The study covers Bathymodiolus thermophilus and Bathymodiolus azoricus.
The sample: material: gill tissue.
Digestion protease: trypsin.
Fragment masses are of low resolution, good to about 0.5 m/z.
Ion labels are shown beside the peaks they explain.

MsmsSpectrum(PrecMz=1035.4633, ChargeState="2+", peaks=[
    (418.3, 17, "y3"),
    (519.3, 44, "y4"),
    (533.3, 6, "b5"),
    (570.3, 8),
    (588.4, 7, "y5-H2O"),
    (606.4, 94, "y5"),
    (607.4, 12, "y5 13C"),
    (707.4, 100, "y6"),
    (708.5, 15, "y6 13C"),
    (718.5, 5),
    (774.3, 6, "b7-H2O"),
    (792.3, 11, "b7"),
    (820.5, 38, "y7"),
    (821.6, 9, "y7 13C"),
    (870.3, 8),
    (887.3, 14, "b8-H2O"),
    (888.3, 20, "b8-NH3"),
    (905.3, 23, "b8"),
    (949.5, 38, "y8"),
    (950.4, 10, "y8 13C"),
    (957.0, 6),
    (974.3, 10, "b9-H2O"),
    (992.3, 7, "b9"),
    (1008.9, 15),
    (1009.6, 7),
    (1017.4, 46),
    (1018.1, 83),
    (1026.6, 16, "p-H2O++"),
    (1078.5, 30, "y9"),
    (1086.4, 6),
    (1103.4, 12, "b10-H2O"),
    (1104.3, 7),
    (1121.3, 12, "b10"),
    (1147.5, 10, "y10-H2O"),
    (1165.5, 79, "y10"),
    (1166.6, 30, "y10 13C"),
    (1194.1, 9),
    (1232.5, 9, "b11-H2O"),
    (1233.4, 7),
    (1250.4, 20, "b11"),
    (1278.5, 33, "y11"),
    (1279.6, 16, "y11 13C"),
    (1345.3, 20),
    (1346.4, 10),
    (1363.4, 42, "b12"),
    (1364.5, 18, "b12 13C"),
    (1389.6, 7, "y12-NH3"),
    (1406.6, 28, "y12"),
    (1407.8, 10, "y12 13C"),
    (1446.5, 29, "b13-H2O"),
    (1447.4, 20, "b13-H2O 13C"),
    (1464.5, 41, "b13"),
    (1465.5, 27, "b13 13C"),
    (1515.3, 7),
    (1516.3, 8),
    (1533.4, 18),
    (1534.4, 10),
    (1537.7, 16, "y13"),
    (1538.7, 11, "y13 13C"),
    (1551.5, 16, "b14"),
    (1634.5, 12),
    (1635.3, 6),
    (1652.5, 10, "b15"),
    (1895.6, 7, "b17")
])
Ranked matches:
- ASENMMQLSEELTSTENR, 0.99
Chemical formula: C81H136N24O35S2 | Calculated mass: 2068.9041 Da | Error: +3.8 ppm | Explained intensity: 78% | Cleavages seen: 12 of 17 | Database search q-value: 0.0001 | Order not fixed by the main ion series: A1-M5, E16-N17